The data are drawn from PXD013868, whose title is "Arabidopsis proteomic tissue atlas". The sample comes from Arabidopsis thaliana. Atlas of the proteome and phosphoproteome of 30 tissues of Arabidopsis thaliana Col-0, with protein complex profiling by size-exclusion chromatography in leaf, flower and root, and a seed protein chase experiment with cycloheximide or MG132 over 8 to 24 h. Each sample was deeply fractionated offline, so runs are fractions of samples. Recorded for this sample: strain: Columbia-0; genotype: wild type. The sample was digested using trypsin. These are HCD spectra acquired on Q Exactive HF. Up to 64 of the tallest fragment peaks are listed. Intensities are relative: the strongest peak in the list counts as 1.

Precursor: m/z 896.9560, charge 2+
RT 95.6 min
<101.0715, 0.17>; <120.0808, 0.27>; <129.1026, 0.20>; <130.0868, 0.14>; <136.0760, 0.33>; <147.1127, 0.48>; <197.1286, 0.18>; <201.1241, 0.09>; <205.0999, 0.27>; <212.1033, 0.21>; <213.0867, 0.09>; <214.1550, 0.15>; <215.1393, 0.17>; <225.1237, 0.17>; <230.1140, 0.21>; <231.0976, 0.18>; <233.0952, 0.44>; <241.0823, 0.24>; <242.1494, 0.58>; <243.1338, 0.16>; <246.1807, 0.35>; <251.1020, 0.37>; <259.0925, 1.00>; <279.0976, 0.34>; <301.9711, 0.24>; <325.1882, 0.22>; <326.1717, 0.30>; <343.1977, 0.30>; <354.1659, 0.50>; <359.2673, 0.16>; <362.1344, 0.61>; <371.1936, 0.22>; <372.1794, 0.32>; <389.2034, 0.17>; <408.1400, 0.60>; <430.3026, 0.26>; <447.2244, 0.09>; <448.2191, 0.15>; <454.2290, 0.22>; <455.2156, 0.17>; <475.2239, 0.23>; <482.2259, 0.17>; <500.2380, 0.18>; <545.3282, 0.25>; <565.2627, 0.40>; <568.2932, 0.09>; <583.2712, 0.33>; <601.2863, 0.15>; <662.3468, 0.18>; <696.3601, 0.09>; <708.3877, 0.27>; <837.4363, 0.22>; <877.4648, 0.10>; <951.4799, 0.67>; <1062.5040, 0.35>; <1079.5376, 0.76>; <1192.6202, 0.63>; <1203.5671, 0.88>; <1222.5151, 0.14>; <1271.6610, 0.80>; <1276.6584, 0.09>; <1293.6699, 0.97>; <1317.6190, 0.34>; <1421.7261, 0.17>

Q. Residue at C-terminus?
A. The residue is lysine (K).

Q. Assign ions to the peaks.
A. b2 = 259.0925, y11 = 1293.6699, y9 = 1079.5376, y8 = 951.4799, y10 = 1192.6202, internal EYD = 408.1400, internal LQ = 242.1494, b3-H2O = 354.1659, y1 = 147.1127, internal YD-CO = 251.1020, y2 = 246.1807, y9-NH3 = 1062.5040, internal YD = 279.0976, b5-H2O = 583.2712, imm(Y) = 136.0760, b3 = 372.1794, internal LQT = 343.1977, y6 = 708.3877, y4 = 430.3026, y5 = 545.3282, b2-H2O = 241.0823, internal ELQ = 371.1936, y7 = 837.4363, internal LQT-H2O = 325.1882, internal QT = 230.1140, internal QT-H2O = 212.1033, y1-H2O = 129.1026, internal TL-H2O = 197.1286, a2 = 231.0976, b4 = 500.2380, internal EL-H2O = 225.1237, imm(Q) = 101.0715, b4-H2O = 482.2259, y12 = 1421.7261, internal TL = 215.1393, y3 = 359.2673, internal EL = 243.1338, b5 = 601.2863, internal LQ-CO = 214.1550, y1-NH3 = 130.0868, b6-H2O = 696.3601

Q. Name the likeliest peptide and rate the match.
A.
1) EELQTLQNEYDALVK: near certain, 99%

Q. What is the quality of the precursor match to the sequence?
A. From the calculated m/z, 896.9518, an error of +4.7 ppm follows.

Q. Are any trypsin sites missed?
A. No site was missed.